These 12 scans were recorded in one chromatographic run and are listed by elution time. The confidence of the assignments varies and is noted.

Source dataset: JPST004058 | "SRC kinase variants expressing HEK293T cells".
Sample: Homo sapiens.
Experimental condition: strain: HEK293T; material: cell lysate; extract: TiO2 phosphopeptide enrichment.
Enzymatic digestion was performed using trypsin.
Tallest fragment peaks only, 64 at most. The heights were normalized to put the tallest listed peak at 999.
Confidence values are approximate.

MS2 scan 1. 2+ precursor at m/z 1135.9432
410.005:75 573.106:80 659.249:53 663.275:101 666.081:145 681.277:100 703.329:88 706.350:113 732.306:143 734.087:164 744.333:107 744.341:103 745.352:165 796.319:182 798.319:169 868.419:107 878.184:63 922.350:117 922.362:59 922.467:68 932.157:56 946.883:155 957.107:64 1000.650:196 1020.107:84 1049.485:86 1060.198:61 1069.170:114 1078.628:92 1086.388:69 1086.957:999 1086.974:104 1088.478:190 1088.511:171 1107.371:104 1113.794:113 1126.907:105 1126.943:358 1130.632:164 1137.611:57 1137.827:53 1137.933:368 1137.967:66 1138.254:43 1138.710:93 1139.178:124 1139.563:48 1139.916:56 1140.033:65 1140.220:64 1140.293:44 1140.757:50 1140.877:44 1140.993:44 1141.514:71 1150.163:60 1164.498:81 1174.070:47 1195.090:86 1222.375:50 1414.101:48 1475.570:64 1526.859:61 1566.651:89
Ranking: {"HLDGEEDGSS[Phospho]DQSQASGTTGGR": "very weak", "HLDGEEDGS[Phospho]SDQSQASGTTGGR": "very weak"}
Labelled peaks (first sequence): 663.275 (b6-H2O), 681.277 (b6), 706.350 (y8), 796.319 (b7), 922.350 (b9-H2O), 1049.485 (y11), 1086.957 (precursor-H3PO4^2), 1107.371 (b10), 1126.943 (precursor-H2O^2), 1222.375 (b11), 1475.570 (y15)

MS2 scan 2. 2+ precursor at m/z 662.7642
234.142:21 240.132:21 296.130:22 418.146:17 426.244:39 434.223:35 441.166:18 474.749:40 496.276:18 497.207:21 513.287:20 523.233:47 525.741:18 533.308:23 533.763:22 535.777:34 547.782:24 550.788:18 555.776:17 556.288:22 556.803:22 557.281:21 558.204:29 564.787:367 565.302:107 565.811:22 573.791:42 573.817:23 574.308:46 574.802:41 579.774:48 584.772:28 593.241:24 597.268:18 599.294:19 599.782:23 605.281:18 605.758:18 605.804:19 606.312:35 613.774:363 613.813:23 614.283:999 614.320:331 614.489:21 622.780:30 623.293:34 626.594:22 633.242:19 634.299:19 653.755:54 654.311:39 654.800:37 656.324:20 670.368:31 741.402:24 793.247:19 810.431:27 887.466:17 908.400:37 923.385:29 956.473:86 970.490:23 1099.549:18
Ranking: {"S[Phospho]RLSS[Phospho]AEEASK": "moderate", "SRLS[Phospho]S[Phospho]AEEASK": "very weak"}
Labelled peaks (first sequence): 234.142 (y2), 426.244 (b4-H3PO4), 434.223 (y4), 497.207 (b9-H3PO4^2), 593.241 (b5-H3PO4), 613.774 (precursor-H3PO4^2), 634.299 (y6), 653.755 (precursor-H2O^2)

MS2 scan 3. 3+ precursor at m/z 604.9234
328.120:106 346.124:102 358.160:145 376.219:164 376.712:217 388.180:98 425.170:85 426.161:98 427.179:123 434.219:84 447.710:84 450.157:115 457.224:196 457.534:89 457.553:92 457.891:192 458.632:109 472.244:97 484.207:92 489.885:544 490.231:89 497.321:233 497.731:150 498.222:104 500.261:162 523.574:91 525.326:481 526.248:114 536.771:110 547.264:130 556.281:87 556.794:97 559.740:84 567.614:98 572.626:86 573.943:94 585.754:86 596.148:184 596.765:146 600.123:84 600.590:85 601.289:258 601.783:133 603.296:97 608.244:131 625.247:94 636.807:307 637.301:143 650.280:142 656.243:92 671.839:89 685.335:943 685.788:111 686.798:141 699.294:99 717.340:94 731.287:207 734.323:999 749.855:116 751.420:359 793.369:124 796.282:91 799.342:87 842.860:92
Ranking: {"ESEPAEEVKQEADS[Phospho]GK": "very strong"}
Labelled peaks: 328.120 (b3-H2O), 346.124 (b3), 358.160 (int EEV), 388.180 (y4-H3PO4), 425.170 (b4-H2O), 427.179 (int EPAE), 472.244 (y9-H3PO4^2), 489.885 (y13^3), 526.248 (int PAEEV), 536.771 (y10-H3PO4^2), 585.754 (y10^2), 601.289 (y11-H3PO4^2), 625.247 (b6-H2O), 636.807 (y12-H3PO4^2), 650.280 (y11^2), 685.335 (y13-H3PO4^2), 685.788 (y12^2), 734.323 (y13^2), 749.855 (y14-H3PO4^2), 793.369 (y15-H3PO4^2), 796.282 (y7-H2O)

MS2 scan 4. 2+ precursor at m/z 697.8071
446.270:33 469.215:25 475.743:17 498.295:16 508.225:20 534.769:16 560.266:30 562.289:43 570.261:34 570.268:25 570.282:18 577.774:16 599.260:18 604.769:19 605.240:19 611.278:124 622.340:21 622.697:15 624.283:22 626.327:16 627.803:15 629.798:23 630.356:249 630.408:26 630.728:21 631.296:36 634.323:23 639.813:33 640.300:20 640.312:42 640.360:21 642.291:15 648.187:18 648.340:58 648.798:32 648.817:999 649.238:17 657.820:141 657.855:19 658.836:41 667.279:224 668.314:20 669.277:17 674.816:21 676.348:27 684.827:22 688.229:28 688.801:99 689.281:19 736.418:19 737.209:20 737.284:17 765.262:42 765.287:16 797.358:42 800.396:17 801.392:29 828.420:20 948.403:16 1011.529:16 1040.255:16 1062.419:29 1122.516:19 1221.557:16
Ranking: {"[Gln->pyro-Glu]-QGSGRES[Phospho]PSLASR": "very strong"}
Labelled peaks: 446.270 (y4), 469.215 (b5), 570.261 (y10^2), 604.769 (y11-H2O^2), 630.356 (y6), 642.291 (y12^2), 648.817 (precursor-H3PO4^2), 667.279 (b7-H3PO4), 688.801 (precursor-H2O^2), 689.281 (precursor-NH3^2), 765.262 (b7), 797.358 (y7), 828.420 (y8-H3PO4), 1062.419 (b10), 1122.516 (b12-H3PO4)

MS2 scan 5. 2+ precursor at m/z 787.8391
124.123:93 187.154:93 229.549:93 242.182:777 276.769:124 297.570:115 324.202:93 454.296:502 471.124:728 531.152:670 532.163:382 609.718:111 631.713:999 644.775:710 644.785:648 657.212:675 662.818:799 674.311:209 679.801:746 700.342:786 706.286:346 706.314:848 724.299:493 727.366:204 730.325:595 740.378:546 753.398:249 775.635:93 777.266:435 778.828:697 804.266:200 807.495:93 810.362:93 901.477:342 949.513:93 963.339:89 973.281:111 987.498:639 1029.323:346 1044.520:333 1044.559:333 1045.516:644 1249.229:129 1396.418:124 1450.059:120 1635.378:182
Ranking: {"DTAY[Phospho]GSFQNGHGIK": "strong"}
Labelled peaks: 531.152 (b4), 679.801 (y12^2), 730.325 (y13^2), 753.398 (y7), 778.828 (precursor-H2O^2), 804.266 (b7-H2O), 987.498 (y9), 1044.520 (y10)

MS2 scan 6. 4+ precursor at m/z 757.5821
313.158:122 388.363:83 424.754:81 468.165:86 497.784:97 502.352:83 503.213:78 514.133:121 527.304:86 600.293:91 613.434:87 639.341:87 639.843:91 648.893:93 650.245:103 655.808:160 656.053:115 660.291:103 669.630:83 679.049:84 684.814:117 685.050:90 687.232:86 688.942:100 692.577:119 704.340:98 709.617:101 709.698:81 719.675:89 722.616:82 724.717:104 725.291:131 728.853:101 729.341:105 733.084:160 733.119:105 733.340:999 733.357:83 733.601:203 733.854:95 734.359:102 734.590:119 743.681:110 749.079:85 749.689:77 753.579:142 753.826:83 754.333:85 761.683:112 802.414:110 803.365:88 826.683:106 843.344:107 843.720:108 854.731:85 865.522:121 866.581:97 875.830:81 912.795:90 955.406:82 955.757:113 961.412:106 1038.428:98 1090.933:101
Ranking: {"Y[Phospho]EHANDDKS[Phospho]SLKSDPEGENIHAGLLK": "very weak", "YEHANDDKS[Phospho]S[Phospho]LKSDPEGENIHAGLLK": "very weak", "YEHANDDKS[Phospho]SLKS[Phospho]DPEGENIHAGLLK": "very weak", "YEHANDDKSS[Phospho]LKS[Phospho]DPEGENIHAGLLK": "very weak"}
Labelled peaks (first sequence): 424.754 (y8-NH3^2), 497.784 (y9^2), 639.341 (y12^2), 639.843 (y12^2 M+1), 733.084 (precursor-H3PO4^4), 865.522 (y8), 875.830 (b14^2)

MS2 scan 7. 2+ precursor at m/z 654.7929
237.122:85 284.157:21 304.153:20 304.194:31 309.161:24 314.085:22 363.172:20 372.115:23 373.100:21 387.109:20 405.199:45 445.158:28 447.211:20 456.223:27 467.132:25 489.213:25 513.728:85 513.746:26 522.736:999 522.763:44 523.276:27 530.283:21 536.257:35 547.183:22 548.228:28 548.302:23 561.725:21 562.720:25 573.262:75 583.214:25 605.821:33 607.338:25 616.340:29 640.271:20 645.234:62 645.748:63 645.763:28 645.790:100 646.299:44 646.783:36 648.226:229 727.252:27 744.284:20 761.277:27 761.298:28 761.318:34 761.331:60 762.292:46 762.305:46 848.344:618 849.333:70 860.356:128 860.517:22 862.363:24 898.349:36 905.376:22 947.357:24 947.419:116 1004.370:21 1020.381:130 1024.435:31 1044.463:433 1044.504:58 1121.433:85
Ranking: {"YTPVSIY[Phospho]EEK": "very strong"}
Labelled peaks: 237.122 (a2), 405.199 (y3), 513.728 (y8-H2O^2), 522.736 (y8^2), 573.262 (y9^2), 645.790 (precursor-H2O^2), 648.226 (y4), 744.284 (y5-NH3), 761.318 (y5), 848.344 (y6), 947.419 (y7), 1044.463 (y8)

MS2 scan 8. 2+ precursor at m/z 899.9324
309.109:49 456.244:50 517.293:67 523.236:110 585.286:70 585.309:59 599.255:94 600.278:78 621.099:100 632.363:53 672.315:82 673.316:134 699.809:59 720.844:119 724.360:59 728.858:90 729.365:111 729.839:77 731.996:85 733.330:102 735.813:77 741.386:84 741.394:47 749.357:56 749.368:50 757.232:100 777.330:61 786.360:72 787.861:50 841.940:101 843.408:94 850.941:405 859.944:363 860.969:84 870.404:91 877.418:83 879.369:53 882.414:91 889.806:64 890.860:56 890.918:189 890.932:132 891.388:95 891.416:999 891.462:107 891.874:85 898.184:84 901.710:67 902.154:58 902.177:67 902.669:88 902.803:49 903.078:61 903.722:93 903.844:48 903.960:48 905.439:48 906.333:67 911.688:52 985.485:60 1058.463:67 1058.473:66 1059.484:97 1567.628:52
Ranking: {"NLDIERPTY[Phospho]TNLNR": "moderate", "NLDIERPT[Phospho]YTNLNR": "very weak"}
Labelled peaks (first sequence): 456.244 (b4), 585.286 (b5), 724.360 (b6-NH3), 741.386 (b6), 786.360 (y12^2), 850.941 (precursor-H3PO4^2), 890.918 (precursor-H2O^2), 891.416 (precursor-NH3^2), 1058.463 (y8)

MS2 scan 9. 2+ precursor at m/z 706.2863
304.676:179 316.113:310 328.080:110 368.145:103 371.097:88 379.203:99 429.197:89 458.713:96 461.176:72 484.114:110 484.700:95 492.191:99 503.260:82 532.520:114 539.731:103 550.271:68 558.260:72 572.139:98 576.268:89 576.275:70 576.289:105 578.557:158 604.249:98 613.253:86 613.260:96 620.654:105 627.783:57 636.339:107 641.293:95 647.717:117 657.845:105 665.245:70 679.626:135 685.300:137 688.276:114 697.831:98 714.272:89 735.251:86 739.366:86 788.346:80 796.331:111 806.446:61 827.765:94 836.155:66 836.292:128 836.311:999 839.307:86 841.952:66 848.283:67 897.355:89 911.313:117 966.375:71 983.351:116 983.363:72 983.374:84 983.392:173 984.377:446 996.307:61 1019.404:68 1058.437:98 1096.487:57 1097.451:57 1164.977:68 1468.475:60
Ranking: {"ADELFTEY[Phospho]ESK": "strong"}
Labelled peaks: 316.113 (b3), 429.197 (b4), 492.191 (y7^2), 539.731 (y8-H2O^2), 558.260 (b5-H2O), 576.268 (b5), 604.249 (y9-H2O^2), 613.253 (y9^2), 735.251 (y5), 788.346 (b7-H2O), 836.311 (y6), 983.374 (y7)

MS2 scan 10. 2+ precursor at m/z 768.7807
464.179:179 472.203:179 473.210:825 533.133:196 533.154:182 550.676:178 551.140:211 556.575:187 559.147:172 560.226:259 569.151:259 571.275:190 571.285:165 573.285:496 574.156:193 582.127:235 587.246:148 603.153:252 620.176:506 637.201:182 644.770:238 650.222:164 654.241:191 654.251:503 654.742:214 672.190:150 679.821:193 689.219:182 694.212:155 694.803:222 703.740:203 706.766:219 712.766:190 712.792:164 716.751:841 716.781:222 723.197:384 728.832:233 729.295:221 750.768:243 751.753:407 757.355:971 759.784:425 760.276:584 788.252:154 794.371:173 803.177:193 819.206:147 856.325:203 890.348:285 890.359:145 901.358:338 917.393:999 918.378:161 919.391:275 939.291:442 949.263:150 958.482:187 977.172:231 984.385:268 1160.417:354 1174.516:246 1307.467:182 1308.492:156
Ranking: {"NDFY[Phospho]C[Carbamidomethyl]WVC[Carbamidomethyl]HR": "very strong"}
Labelled peaks: 472.203 (y3), 551.140 (int FY[Phospho]C[Carbamidomethyl]), 571.275 (y4), 603.153 (b4-NH3), 620.176 (b4), 654.251 (y8^2), 689.219 (int Y[Phospho]C[Carbamidomethyl]WV), 757.355 (y5), 759.784 (precursor-H2O^2), 760.276 (precursor-NH3^2), 917.393 (y6), 949.263 (b6-NH3), 1160.417 (y7), 1307.467 (y8)

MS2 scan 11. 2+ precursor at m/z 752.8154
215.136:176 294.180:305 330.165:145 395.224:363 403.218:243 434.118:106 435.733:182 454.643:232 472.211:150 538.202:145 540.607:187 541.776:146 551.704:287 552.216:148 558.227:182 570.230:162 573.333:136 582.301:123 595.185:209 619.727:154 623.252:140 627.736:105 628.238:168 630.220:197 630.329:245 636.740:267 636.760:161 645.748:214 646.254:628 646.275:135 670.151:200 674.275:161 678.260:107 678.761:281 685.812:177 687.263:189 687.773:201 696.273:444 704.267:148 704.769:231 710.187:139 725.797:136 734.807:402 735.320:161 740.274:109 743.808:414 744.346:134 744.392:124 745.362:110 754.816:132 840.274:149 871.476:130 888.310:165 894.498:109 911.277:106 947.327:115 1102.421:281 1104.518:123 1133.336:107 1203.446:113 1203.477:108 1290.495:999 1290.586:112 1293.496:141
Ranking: {"ITSTDY[Phospho]DSFTFK": "very strong"}
Labelled peaks: 215.136 (b2), 294.180 (y2), 395.224 (y3), 403.218 (b4), 551.704 (y8^2), 636.740 (y10-H2O^2), 645.748 (y10^2), 687.263 (y11-H2O^2), 687.773 (y11-NH3^2), 696.273 (y11^2), 743.808 (precursor-H2O^2), 744.346 (y6), 1102.421 (y8), 1203.446 (y9), 1290.495 (y10)

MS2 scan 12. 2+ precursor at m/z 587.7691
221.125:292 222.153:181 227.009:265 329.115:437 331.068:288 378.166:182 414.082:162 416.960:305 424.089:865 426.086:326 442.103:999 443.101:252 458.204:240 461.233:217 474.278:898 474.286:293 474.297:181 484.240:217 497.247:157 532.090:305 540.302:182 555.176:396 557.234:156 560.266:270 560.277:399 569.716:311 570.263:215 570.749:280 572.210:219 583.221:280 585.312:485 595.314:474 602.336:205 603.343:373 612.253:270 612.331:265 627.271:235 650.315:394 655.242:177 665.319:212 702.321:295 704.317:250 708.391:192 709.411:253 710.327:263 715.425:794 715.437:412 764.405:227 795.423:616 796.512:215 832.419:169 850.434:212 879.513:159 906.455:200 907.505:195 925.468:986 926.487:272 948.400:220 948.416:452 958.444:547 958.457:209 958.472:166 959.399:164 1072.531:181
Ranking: {"ESY[Phospho]LQWLR": "strong"}
Labelled peaks: 442.103 (b3-H2O), 474.286 (y3), 555.176 (b4-H2O), 585.312 (y4-NH3), 602.336 (y4), 715.425 (y5), 958.457 (y6)